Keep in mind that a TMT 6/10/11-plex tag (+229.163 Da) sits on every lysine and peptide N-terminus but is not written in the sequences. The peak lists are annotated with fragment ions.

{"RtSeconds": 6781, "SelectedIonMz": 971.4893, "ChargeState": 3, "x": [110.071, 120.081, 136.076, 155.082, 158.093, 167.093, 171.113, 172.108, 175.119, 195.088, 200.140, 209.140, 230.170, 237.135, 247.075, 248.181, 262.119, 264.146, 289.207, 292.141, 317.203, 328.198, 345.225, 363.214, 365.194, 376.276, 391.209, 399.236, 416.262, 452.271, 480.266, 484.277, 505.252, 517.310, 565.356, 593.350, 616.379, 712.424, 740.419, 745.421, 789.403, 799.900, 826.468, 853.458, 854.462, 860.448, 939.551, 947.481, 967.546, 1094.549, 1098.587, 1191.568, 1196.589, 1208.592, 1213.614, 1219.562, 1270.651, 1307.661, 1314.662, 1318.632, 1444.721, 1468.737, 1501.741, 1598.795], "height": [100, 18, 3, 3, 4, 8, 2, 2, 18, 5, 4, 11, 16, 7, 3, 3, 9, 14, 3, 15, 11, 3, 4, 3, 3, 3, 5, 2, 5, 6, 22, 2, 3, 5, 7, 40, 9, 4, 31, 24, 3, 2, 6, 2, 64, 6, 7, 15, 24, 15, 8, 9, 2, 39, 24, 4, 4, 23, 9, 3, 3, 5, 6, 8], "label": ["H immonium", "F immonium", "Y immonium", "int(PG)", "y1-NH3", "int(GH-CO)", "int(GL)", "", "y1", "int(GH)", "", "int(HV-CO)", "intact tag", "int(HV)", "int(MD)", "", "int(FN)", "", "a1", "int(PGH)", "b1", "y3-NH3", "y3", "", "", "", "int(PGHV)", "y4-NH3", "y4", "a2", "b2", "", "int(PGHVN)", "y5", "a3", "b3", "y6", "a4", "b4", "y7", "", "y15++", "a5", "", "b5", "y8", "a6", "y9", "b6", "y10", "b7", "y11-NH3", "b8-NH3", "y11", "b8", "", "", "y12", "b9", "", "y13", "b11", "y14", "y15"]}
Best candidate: SYLFNIMDTPGHVNFSDEVTAGLR
Confidence in the match: very strong
Mods: only the fixed ones | Molecular formula: C127[13C]4H199N32[15N]O40S | Intensity explained: 93% | Bond coverage: 22 of 23 | Protein match: 116 kDa U5 small nuclear ribonucleoprotein component (EFTUD2, Q15029)

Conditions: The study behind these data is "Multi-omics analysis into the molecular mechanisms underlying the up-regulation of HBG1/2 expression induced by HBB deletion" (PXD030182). The material is from Homo sapiens. The sample: strain: HUDEP2; material: cells; mixed conditions: wild type and HBB knockout. enzyme=trypsin. Which instrument and fragmentation? LTQ Orbitrap and HCD.